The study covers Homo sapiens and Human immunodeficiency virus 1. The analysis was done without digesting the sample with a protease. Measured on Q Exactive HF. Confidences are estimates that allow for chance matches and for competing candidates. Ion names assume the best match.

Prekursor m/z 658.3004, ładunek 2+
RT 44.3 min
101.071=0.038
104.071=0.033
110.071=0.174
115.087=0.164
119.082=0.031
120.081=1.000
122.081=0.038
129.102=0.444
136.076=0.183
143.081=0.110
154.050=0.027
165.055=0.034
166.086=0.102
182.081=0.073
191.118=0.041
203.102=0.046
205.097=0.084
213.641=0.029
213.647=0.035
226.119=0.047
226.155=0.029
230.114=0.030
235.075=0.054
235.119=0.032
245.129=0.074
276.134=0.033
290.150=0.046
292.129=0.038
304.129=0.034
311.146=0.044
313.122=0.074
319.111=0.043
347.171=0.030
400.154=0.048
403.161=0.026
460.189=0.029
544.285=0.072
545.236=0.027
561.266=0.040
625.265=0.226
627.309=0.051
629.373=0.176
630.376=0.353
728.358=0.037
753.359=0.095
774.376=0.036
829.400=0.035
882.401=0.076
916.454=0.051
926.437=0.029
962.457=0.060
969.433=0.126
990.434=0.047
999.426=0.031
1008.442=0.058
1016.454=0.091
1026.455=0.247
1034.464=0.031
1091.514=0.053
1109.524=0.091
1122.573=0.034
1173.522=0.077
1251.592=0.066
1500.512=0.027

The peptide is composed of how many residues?
It contains 12 residues.

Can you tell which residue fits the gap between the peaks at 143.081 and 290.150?
Between the peaks lies a gap of 147.069, matching phenylalanine (F), for which the residue mass is 147.068.

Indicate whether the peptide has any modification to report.
Yes, list oxidation on M11.

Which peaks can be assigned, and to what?
101.071: immonium Q
115.087: a2
120.081: immonium F
143.081: b2
166.086: y1
205.097: FG internal
226.119: PQ internal
226.155: KP internal
235.075: SM(+15.99) internal
276.134: AFG internal
290.150: b3
292.129: FGS internal
313.122: y2
347.171: b4
400.154: y3
460.189: PQSM(+15.99) internal
545.236: b6-H2O
561.266: y5-CH4SO
625.265: y5
753.359: y6
882.401: y7
916.454: b9
962.457: y9-CH4SO
969.433: y8
1008.442: y9-H2O
1026.455: y9
1109.524: y10-CH4SO
1173.522: y10

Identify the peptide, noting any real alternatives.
{"AAFGSEKPQSM(+15.99)F": "99%"}